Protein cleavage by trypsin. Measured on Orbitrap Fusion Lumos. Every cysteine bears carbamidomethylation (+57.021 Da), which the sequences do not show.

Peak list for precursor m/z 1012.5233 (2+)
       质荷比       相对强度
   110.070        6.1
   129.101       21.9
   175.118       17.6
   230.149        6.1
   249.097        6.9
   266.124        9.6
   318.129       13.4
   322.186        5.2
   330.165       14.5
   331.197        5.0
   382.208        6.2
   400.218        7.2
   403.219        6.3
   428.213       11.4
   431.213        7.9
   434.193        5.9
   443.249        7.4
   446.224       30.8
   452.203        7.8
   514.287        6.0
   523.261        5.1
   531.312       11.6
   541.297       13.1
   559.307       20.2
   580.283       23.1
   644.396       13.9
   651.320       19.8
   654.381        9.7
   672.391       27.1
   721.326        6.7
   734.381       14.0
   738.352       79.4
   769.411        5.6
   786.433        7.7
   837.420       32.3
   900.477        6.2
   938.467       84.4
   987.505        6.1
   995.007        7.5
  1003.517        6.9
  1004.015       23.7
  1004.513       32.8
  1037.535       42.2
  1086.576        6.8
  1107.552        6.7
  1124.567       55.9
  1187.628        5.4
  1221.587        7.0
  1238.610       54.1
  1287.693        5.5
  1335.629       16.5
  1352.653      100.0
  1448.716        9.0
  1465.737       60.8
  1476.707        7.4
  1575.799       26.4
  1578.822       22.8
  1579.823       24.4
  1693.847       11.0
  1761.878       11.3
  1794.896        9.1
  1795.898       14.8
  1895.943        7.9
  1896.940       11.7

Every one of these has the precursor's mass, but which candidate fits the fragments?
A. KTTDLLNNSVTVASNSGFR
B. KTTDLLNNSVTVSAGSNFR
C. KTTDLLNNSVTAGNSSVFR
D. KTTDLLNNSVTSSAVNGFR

B
Match counts for b and y ions: 25 for A, 27 for B, 23 for C and 23 for D.

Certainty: very high
Annotation: 1352.653 = y13 | 938.467 = y9 | 738.352 = y7 | 1465.737 = y14 | 1124.567 = y11 | 1238.610 = y12 | 1037.535 = y10 | 1004.513 = parent-17^2 isotope | 837.420 = y8 | 446.224 = b4 | 672.391 = b6 | 1579.823 = y15 isotope | 1004.015 = parent-17^2 | 580.283 = y5 | 1578.822 = y15 | 559.307 = b5 | 651.320 = y6 | 175.118 = y1 | 1335.629 = y13-17 | 1795.898 = y17 isotope | 330.165 = internal-TDL | 644.396 = a6 | 318.129 = internal-TTD | 541.297 = b5-18 | 1896.940 = y18 isotope | 531.312 = a5 | 428.213 = b4-18 | 1693.847 = y16 | 654.381 = b6-18 | 1794.896 = y17 | 1448.716 = y14-17 | 431.213 = internal-TTDL | 1895.943 = y18 | 786.433 = b7 | 443.249 = internal-TDLL | 1221.587 = y12-17 | 1003.517 = parent-18^2 | 1086.576 = b10 | 721.326 = y7-17 | 900.477 = b8 | 987.505 = b9 | 230.149 = b2 | 769.411 = b7-17 | 1187.628 = b11 | 322.186 = y2 | 523.261 = y4 | 331.197 = b3